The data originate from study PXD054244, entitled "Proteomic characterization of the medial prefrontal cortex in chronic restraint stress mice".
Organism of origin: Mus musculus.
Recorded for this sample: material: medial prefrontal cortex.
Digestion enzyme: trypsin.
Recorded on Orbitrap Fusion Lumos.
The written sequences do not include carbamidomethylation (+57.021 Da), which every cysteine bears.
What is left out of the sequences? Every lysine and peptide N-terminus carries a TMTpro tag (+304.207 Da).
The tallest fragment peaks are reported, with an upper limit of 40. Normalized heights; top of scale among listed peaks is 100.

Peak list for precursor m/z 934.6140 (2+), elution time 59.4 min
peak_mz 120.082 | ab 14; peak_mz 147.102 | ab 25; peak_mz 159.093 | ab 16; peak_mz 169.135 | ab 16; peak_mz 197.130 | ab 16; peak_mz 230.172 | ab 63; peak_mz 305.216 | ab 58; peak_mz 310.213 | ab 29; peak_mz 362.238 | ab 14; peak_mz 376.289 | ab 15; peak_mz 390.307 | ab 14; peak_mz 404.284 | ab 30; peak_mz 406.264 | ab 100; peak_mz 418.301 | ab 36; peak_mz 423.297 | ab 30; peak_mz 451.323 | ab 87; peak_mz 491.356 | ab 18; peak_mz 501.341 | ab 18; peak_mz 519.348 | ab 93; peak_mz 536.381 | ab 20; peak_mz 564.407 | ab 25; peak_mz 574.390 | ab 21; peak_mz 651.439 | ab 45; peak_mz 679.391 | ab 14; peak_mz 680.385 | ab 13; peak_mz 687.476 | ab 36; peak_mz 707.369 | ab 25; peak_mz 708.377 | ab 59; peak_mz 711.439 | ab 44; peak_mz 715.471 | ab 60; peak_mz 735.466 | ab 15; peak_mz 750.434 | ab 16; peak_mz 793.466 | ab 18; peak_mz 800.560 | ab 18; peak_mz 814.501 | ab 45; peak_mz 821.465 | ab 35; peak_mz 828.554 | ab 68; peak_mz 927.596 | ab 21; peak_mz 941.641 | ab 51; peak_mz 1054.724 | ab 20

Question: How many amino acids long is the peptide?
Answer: 11 residues.

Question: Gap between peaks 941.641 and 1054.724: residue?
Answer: A difference of 113.083 is observed; it matches leucine or isoleucine (L/I), residue mass 113.084.

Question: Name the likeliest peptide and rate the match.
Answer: TLPVLLLYSIK
Reliability: 0.99

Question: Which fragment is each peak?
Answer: 451.323 = y1 +K; 564.407 = y2 +I; 651.439 = y3 +S; 814.501 = y4 +Y; 927.596 = y5 +L; 406.264 = b1 +T; 519.348 = b2 +L; 715.471 = b4 +PV; 828.554 = b5 +L; 941.641 = b6 +L; 1054.724 = b7 +L; 501.341 = b2-H2O; 491.356 = a2; 687.476 = a4; 800.560 = a5; 169.135 = internal PV-CO; 197.130 = internal PV; 310.213 = internal LPV; 423.297 = internal LPVL; 536.381 = internal PVLLL; 305.216 = cleaved tag

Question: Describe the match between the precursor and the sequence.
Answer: Calc. m/z 934.6095, error +4.9 ppm.

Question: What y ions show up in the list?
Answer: y1, y2, y3, y4 and y5.

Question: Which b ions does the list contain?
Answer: b1, b2, b4, b5, b6 and b7.